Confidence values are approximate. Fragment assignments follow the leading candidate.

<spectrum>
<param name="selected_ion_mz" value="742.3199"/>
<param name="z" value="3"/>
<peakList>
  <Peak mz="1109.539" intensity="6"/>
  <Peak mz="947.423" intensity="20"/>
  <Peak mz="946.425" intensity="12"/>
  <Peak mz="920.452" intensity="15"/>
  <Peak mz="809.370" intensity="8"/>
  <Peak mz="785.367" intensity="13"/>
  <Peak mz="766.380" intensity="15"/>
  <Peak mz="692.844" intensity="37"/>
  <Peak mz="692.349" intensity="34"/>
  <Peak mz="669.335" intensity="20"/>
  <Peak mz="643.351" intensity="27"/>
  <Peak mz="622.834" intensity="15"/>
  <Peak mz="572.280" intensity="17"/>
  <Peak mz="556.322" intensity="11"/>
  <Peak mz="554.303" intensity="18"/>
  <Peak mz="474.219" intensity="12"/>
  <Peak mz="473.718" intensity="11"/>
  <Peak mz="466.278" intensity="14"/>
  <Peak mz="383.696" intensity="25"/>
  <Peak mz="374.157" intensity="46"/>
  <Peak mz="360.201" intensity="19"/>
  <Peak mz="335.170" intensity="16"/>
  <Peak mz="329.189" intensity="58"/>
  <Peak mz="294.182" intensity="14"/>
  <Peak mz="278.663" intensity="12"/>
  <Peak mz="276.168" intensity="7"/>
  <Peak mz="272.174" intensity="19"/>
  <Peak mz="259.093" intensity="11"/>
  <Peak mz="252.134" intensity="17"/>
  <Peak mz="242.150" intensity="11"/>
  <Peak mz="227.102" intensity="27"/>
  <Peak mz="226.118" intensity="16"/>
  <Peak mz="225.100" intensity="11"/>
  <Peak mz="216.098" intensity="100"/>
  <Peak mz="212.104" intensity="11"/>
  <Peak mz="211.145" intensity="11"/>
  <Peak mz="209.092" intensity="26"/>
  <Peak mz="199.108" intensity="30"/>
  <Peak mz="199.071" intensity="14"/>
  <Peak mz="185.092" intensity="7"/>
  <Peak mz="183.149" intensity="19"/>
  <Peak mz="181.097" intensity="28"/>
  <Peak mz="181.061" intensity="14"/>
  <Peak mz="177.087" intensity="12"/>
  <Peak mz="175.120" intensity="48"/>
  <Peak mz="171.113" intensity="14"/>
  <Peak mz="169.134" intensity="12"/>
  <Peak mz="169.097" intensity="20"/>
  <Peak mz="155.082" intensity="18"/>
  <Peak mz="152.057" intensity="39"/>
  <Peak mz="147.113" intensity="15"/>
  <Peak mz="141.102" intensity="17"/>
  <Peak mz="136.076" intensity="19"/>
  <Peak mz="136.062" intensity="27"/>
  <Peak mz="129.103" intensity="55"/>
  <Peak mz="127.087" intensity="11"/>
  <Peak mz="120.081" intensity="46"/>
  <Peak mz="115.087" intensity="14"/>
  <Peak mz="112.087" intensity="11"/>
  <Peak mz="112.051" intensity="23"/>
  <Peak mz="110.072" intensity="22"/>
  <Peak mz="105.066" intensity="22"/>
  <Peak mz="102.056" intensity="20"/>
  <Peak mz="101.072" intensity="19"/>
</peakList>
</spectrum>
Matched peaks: 175.120 -> y(1) +R, 360.201 -> y(4) +GGA, 572.280 -> y(6) +PD, 669.335 -> y(7) +P, 335.170 -> y(7)^2, 766.380 -> y(8) +P, 383.696 -> y(8)^2, 920.452 -> y(10) +PG, 102.056 -> immonium E, 112.087 -> immonium R-NH3, 120.081 -> immonium F
Top candidate: VLS[Phospho]RPES[Phospho]NFDPGPPPDGGAR
Posterior probability: 90%
Error: +1.2 ppm | Explained intensity: 19% | Neutral mass: 2223.938 Da | Order taken from the database: V1-D10, P11-G12, P15-D16, G17-A19

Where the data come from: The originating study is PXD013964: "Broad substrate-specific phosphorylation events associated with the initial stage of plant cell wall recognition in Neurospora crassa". Sample from Neurospora crassa. The protease here was trypsin. Which instrument? Q Exactive.